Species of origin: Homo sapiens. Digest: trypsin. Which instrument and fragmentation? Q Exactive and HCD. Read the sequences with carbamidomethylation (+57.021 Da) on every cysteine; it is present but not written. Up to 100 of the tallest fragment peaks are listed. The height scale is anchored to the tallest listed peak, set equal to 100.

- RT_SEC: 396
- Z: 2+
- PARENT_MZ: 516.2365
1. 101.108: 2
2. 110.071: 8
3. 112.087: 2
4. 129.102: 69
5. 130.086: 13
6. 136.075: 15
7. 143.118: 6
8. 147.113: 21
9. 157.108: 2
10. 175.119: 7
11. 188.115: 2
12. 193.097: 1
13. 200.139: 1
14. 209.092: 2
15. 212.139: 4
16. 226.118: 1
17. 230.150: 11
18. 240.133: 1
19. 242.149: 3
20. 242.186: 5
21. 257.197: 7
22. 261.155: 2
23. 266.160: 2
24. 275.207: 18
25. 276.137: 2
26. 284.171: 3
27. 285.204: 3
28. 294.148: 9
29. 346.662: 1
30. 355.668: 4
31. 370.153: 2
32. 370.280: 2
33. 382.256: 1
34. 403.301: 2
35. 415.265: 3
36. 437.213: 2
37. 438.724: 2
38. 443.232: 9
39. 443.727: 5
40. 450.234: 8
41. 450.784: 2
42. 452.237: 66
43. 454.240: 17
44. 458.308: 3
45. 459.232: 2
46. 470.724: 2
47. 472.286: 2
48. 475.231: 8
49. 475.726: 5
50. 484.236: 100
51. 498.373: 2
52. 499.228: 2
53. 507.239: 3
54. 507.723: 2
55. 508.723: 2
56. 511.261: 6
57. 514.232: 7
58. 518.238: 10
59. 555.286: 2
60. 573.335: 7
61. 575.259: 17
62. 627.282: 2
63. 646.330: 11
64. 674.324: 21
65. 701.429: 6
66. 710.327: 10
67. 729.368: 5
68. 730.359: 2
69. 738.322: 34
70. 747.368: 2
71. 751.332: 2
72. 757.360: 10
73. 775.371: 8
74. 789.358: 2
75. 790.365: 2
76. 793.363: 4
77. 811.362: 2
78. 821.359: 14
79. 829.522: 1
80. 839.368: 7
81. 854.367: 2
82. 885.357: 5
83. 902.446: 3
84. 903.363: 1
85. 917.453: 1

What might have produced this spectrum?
{"RM(+15.99)VDGYM(+15.99)K": "very high"}

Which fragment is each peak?
immonium K = 101.108, immonium R-NH3 = 112.087, y1-H2O = 129.102, y1-NH3 = 130.086, immonium Y = 136.075, y1 = 147.113, y2-CH4SO = 230.150, y2-H2O = 276.137, y2 = 294.148, y4-CH4SO = 450.234, b4-CH4SO = 454.240, prec-CH4SO++ = 484.236, prec-NH3++ = 507.723, b5-CH4SO = 511.261, y4 = 514.232, b4 = 518.238, b5 = 575.259, b6-CH4SO = 674.324, a6 = 710.327, b6 = 738.322, y7-CH4SO = 811.362, b7-CH4SO = 821.359, b7 = 885.357